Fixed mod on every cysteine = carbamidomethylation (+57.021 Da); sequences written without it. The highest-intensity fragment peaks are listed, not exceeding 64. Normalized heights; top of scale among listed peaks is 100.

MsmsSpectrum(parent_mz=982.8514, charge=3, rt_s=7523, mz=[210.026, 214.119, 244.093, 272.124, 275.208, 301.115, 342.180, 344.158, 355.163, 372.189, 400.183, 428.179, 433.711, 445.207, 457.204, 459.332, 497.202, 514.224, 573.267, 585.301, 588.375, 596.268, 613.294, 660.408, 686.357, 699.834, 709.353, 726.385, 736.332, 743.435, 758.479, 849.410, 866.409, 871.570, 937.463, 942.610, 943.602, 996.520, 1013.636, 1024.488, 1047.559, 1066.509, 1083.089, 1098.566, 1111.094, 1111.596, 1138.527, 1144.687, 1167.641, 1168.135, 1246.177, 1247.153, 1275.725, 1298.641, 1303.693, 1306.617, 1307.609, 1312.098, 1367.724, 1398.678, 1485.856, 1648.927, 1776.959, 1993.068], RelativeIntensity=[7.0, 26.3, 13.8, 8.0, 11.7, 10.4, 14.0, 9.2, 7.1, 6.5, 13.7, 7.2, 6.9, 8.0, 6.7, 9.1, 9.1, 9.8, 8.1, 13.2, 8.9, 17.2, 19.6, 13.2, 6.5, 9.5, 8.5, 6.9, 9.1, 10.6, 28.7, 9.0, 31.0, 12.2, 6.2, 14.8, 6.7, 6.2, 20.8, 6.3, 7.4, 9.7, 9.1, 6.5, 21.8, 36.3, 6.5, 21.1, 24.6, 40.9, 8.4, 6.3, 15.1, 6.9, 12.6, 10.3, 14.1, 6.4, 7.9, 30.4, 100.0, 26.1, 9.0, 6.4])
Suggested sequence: NVQDGVIGATSQQYPLMMAALGIEAIKK, confident
PTMs: none; Molecular formula: C129H216N34O40S2; Precursor error: -1.0 ppm; Matched intensity: 69%; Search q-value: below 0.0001; Neutral mass: 2945.532 Da; Order not fixed by the main ion series: N1-V2, G8-Q12, P15-L16, G22-I23, A25-I26
Peak identities: 214.119 b2, 244.093 int QD, 272.124 int DGV, 275.208 y2, 301.115 int QDG, 342.180 b3, 344.158 int SQQ, 400.183 int VQDG, 445.207 int TSQQ, 457.204 b4, 459.332 y4, 497.202 b5-NH3, 514.224 b5, 585.301 a6, 588.375 y5, 596.268 b6-NH3, 613.294 b6, 709.353 b7-NH3, 726.385 b7, 743.435 y14²⁺, 758.479 y7, 871.570 y8, 937.463 b10-H2O, 942.610 y9, 1013.636 y10, 1111.094 y21²⁺, 1111.596 y21²⁺+i, 1144.687 y11, 1167.641 y22²⁺, 1168.135 y22²⁺+i, 1275.725 y12, 1298.641 b13, 1485.856 y14, 1648.927 y15, 1776.959 y16

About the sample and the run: Proteolytic enzyme: trypsin. Spectra were acquired on Q Exactive.